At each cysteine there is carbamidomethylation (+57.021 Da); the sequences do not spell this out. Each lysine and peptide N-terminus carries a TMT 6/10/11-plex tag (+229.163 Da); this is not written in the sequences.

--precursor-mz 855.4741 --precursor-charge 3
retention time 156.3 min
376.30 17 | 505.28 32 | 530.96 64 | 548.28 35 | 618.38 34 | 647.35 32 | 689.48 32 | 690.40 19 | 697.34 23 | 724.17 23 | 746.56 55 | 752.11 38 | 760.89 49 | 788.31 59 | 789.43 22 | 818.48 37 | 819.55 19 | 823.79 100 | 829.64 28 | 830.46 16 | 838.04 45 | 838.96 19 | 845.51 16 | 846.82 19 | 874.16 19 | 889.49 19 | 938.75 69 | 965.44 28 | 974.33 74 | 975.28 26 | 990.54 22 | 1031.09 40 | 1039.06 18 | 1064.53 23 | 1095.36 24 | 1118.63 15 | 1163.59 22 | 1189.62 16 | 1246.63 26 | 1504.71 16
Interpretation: RVLLFSDGNSQGATAEAIEK
Confidence: very high
Formula: C106[13C]8H188N28[15N]2O36; Precursor mass error: -0.3 ppm; Explained intensity: 53%; Cleavages seen: 10 of 19; Precursor neutral mass: 2563.400 Da; Residues the ladder does not order: R1-D7, G8-S10, G12-A13
Ions assigned:
y1: 376.30
y2: 505.28
b7 2+: 530.96
y3: 618.38
y4: 689.48
y4 13C: 690.40
b11 2+ or y12 2+: 724.17
b13 2+: 788.31
y5: 818.48
y5 13C: 819.55
b14-H2O 2+: 829.64
b15 2+: 874.16
y6: 889.49
b16 2+: 938.75
b17-NH3 2+ or b17-H2O 2+: 965.44
b17 2+: 974.33
y7: 990.54
b19 2+: 1095.36
y9: 1118.63
y10: 1246.63
y13: 1504.71

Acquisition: Material from Mus musculus was analysed. Digest: trypsin. Fragment spectra were generated by CID and measured on Orbitrap Fusion Lumos. Fragments were measured at unit resolution, so match them within 0.5 m/z.